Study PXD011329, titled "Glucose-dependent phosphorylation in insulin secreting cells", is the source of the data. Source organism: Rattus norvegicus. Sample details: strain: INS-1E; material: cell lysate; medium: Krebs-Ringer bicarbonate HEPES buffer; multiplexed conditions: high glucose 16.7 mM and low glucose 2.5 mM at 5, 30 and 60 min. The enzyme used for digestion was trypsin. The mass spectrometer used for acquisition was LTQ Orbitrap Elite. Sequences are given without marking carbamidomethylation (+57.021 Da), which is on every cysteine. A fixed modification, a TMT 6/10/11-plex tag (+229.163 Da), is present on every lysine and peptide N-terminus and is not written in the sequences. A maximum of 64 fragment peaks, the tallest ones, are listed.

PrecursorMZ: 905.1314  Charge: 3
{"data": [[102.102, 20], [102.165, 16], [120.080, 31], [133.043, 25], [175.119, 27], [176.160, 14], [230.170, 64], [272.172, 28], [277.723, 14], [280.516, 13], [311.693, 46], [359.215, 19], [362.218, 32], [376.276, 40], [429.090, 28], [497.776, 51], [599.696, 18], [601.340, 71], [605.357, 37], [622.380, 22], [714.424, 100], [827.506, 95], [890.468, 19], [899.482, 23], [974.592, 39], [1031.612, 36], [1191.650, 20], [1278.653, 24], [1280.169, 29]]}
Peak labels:
y1: 175.119
y2: 272.172
y5: 622.380
y5²⁺: 311.693
y6²⁺: 362.218
y9²⁺: 497.776
b1: 359.215
b3: 601.340
b4: 714.424
b5: 827.506
b6: 974.592
b7: 1031.612
b8: 1191.650
y5-NH3: 605.357
immonium F: 120.080
immonium C(cam): 133.043
tag ion: 230.170
Match: ELELLFGCQVEGDAAETPPRPR (high)
Explained intensity: 74%; Bond coverage: 12 of 21; From protein: Dual specificity mitogen-activated protein kinase kinase 1 (Map2k1, Q01986); Location: 270-291; Organism: Rattus norvegicus; Observed mass: 2712.372 Da; Stretches of unproven order: L2-E3, Q9-D13, A14-E16, P18-R20